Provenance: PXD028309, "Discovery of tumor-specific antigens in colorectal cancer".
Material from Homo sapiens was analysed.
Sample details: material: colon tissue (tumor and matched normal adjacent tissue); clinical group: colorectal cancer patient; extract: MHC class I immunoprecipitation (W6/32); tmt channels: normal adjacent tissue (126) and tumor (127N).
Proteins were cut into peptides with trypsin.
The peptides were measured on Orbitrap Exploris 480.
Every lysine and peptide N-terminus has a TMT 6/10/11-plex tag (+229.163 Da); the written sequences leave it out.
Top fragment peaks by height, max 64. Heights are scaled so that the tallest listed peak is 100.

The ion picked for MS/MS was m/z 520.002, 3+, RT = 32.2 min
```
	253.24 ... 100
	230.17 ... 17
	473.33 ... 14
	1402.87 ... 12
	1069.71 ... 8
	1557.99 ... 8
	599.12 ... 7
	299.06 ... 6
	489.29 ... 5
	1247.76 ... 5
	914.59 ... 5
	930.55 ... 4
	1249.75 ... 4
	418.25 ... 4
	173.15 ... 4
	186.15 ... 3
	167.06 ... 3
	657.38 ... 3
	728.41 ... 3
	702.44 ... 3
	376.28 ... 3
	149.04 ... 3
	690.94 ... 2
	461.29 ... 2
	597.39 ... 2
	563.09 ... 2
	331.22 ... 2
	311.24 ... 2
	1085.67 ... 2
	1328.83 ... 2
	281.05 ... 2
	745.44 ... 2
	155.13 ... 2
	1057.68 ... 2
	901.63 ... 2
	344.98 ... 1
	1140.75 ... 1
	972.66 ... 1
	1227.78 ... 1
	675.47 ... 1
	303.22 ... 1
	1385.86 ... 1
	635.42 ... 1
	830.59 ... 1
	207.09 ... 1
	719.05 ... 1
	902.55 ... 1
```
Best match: TSAPAAKPK [99%]
Modified residues: only the fixed ones
Molecular formula: C62[13C]12H127N14[15N]3O18
Monoisotopic mass: 1556.9859 Da
Matched intensity: 31%
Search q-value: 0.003
From protein: Histone H1.0 (H1-0, P07305)
Location: 6-14
Organism: Homo sapiens
Neutral mass: 1556.984 Da
Termini: one end was not made by the enzyme
Fragment matches: intact tag (230.17); a1 (303.22); b1 (331.22); y1 (376.28); b2 (418.25); a3 (461.29); y2 (473.33); b3 (489.29); internal-PAAK (597.39); b5 (657.38); b6 (728.41); y3 (830.59); y4 (901.63); y5 (972.66); y6 (1069.71); b7 (1085.67); y7 (1140.75); y8 (1227.78); prec (1557.99)